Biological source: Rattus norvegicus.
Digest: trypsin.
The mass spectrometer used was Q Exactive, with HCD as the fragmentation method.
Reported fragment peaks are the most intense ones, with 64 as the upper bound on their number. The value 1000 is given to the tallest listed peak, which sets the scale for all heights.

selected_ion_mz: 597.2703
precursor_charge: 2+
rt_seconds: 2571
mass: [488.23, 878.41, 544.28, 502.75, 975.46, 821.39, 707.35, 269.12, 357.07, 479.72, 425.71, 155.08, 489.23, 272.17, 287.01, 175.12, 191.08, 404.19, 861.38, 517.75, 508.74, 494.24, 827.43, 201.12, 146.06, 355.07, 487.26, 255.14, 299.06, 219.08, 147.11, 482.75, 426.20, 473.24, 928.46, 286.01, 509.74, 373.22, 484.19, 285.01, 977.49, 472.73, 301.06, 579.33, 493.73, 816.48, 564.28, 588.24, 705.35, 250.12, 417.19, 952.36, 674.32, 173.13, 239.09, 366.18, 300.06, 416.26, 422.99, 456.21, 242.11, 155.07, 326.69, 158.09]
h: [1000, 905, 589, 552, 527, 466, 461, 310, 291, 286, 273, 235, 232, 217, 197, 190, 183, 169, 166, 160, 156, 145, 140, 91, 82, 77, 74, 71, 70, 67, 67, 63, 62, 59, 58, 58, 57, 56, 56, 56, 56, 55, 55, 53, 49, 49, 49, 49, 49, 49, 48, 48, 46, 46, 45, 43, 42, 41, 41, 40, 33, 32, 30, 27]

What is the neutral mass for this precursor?
It comes to 1192.526 Da, via (m/z − 1.00728) × 2.

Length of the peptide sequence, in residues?
11 residues long.

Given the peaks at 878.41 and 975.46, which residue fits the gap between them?
Measured gap 97.05 versus residue mass 97.05: a match to proline (P).

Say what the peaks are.
175.12 y1+ +R; 272.17 y2+ +P; 373.22 y3+ +T; 487.26 y4+ +N; 544.28 y5+ +G; 707.35 y6+ +Y; 821.39 y7+ +N; 878.41 y8+ +G; 975.46 y9+ +P; 488.23 y9++; 219.08 b2+ +MS; 158.09 y1-NH3+; 255.14 y2-NH3+; 861.38 y8-NH3+; 479.72 y9-NH3++; 191.08 a2+; 155.08 int PG; 242.11 int SPG; 269.12 int PGN

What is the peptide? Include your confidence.
MSPGNYGNTPR, firm

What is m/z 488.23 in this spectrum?
Ion: y9++. m/z: 488.23. Corresponds to the last 9 residues (PGNYGNTPR), charge 2+.

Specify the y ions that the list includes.
y1, y2, y3, y4, y5, y6, y7, y8 and y9.

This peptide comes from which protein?
RNA uridylyltransferase (Tut7, A0A8I6GE00), residues 56 to 66.

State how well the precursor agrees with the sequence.
Error -2.9 ppm vs. calculated m/z 597.2720.